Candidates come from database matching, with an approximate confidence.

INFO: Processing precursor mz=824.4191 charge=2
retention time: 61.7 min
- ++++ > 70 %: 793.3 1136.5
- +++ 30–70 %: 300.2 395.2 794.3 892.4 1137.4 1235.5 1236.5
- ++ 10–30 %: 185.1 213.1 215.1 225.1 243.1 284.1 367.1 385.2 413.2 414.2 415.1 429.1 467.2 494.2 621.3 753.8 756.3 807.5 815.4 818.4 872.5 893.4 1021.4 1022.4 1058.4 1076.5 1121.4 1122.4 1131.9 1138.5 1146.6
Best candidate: ELGLVDEVGDEFVAR 0.99
Modifications: none
Calculated mass: 1646.8152 Da
Mass error: +5.1 ppm
Intensity explained: 61%
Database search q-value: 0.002
Measured neutral mass: 1646.824 Da
Ion assignments:
a2 215.1
b2-H2O 225.1
b2 243.1
b3 300.2
a4 385.2
b4-H2O 395.2
b4 413.2
b5-H2O 494.2
y5 621.3
b7 756.3
y7 793.3
y7 isotope 794.3
precursor-H2O++ 815.4
y8 892.4
y9 1021.4
y10 1136.5
y10 isotope 1137.4
y11 1235.5
y11 isotope 1236.5

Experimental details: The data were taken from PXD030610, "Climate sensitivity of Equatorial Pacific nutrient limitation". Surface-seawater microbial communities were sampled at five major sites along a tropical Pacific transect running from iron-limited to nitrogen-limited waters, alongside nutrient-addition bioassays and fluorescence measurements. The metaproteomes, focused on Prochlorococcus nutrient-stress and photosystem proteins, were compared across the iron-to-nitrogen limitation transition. Conditions of this sample: organism: marine plankton community; material: filtered near-surface seawater particles. Digestion: trypsin. Instrument | Orbitrap Fusion. MS2 resolution: low (0.5 m/z tolerance).